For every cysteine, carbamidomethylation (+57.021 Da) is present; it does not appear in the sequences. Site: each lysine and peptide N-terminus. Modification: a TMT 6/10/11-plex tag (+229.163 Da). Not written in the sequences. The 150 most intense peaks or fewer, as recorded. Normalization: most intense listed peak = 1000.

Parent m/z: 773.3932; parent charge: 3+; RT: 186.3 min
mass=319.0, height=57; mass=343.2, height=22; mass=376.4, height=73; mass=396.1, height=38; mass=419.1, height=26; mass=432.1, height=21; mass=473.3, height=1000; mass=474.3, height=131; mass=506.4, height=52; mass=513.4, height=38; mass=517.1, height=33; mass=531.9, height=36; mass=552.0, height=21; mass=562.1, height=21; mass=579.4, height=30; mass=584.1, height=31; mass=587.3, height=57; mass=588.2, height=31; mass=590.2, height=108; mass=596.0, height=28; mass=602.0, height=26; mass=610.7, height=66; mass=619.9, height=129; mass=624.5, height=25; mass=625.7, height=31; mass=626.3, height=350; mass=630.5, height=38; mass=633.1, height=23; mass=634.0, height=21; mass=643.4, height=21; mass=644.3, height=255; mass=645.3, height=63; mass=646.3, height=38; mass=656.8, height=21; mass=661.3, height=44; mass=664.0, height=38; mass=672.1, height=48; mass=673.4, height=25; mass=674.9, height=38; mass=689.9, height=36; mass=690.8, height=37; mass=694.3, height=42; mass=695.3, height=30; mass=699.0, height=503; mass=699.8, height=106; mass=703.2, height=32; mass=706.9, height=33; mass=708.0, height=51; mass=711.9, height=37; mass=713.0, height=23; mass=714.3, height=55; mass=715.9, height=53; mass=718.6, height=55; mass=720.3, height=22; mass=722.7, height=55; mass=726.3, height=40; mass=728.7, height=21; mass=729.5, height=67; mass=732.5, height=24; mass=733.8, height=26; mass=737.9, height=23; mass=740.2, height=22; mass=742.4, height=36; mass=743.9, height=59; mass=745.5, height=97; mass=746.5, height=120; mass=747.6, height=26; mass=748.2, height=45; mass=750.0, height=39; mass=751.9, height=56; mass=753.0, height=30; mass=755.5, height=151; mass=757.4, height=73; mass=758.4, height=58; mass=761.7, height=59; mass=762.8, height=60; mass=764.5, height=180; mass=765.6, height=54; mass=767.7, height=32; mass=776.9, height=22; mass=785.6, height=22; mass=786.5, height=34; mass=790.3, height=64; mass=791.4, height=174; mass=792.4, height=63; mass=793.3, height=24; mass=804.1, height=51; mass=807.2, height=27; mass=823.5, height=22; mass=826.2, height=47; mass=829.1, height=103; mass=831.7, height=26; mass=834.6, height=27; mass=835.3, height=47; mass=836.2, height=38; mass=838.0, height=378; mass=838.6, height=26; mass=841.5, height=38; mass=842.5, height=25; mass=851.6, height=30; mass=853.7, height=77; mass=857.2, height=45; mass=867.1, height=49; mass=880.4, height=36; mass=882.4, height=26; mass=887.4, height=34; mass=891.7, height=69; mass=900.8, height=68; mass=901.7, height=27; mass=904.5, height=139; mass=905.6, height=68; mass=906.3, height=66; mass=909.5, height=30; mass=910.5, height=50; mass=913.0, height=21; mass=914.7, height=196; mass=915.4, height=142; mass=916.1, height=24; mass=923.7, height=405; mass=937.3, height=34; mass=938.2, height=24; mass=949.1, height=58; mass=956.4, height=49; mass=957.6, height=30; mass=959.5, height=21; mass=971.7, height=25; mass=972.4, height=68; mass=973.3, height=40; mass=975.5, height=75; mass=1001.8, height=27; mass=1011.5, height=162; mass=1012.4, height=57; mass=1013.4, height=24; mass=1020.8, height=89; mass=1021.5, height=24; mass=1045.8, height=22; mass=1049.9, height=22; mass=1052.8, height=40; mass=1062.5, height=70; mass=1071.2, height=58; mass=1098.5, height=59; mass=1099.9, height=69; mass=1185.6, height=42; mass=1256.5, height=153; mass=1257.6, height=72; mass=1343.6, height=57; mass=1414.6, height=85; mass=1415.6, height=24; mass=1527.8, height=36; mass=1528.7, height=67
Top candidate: FDSFGDLSSASAIM[+15.9949]GNPK [99%]
Calculated monoisotopic mass: 2317.1666 Da | Explained intensity: 50% | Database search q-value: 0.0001 | Termini: one end was not made by the enzyme
Peak identities: y2+ = 473.3; y2+ M+1 = 474.3; y3+ = 587.3; b10-H2O++ = 619.9; y4-H2O+ = 626.3; y4+ = 644.3; y4+ M+1 = 645.3; b12-H2O++ = 699.0; b4+ = 726.3; b13-H2O++ = 755.5; b13++ = 764.5; y5+ = 791.4; y5+ M+1 = 792.4; b14-H2O++ = 829.1; b14++ = 838.0; y6+ = 904.5; y6+ M+1 = 905.6; b16++ = 923.7; y7+ = 975.5; b7+ = 1011.5; b7+ M+1 = 1012.4; y8+ = 1062.5; b8+ = 1098.5; b9+ = 1185.6; b10+ = 1256.5; b10+ M+1 = 1257.6; b11+ = 1343.6; b12+ = 1414.6; b12+ M+1 = 1415.6; b13+ = 1527.8

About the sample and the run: Origin (species): Rattus norvegicus. Experimental condition: strain: Han Wistar (RjHan:WI); time: 12 weeks on diet; diet: CDAA and CSAA animals mixed in one TMT plex. The protease here was trypsin. The spectra come from Orbitrap Fusion Lumos, and fragmentation was by CID. Fragment m/z values are accurate only to about 0.5.